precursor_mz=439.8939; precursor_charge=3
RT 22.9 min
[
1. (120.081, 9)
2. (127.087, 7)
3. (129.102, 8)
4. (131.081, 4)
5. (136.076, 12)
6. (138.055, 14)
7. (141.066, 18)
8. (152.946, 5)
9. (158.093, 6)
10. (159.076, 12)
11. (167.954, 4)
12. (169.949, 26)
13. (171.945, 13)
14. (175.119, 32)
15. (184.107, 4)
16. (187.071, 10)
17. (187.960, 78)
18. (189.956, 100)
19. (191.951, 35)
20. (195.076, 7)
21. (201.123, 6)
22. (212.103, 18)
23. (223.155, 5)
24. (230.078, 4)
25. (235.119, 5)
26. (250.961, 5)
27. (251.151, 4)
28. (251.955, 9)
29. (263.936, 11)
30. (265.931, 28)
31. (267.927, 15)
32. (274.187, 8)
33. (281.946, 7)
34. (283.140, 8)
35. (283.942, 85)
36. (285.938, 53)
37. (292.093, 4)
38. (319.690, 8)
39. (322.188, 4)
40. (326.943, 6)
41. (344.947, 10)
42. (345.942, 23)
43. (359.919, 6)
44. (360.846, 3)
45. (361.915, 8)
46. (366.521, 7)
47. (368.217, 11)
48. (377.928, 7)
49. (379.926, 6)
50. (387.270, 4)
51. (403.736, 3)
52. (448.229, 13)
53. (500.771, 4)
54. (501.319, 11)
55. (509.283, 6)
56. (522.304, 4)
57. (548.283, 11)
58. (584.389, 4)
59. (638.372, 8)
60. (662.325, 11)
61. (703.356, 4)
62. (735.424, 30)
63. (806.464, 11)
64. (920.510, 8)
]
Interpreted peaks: 175.119 (y1 +R); 274.187 (y2 +V); 387.270 (y3 +I); 501.319 (y4 +N); 638.372 (y5 +H); 319.690 (y5++); 735.424 (y6 +P); 368.217 (y6++); 806.464 (y7 +A); 403.736 (y7++); 920.510 (y8 +N); 509.283 (y9++ +P); 187.071 (b2 +AD); 158.093 (y1-NH3); 500.771 (y9-NH3++); 159.076 (a2)
Best candidate: ADNPNAPHNIVR 0.99
Modifications: none
Intensity explained: 19%
Bond coverage: 10 of 11
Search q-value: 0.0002
Residues the ladder does not order: A1-D2

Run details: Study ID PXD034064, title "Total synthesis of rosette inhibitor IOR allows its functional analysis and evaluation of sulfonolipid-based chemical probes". The digestion used trypsin.